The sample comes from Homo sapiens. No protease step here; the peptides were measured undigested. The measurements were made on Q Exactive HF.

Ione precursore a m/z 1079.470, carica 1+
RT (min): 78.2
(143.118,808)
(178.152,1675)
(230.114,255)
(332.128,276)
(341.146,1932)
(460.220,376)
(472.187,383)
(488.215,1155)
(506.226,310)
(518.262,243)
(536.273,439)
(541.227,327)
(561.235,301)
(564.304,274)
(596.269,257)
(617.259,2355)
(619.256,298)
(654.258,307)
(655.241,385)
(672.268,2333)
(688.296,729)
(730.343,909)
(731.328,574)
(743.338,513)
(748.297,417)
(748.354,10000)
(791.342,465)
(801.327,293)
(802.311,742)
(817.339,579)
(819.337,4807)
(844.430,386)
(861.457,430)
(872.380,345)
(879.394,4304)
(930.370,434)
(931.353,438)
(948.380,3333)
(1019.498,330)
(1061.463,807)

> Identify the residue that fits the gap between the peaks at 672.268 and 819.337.
The two peaks differ by 147.069; this matches phenylalanine (F), residue mass 147.068.

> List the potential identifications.
AEMPDQFEI - 99%

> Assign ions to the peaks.
748.354 y6; 819.337 b7; 879.394 y7; 948.380 b8; 617.259 int PDQFE; 672.268 b6; 341.146 int PDQ; 488.215 int PDQF; 730.343 y6-H2O; 1061.463 precursor-H2O; 802.311 b7-NH3; 731.328 y6-NH3; 791.342 a7; 536.273 y4; 931.353 b8-NH3; 930.370 b8-H2O; 655.241 b6-NH3; 472.187 int MPDQ; 654.258 b6-H2O; 801.327 b7-H2O; 332.128 b3; 518.262 y4-H2O

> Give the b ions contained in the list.
b3, b6, b7 and b8.

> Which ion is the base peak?
That's y6 at m/z 748.354, in other words the last 6 residues (PDQFEI), charge 1+.

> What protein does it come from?
Tight junction protein ZO-3 (TJP3, O95049), residues 637 to 645.

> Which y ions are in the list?
y4, y6 and y7.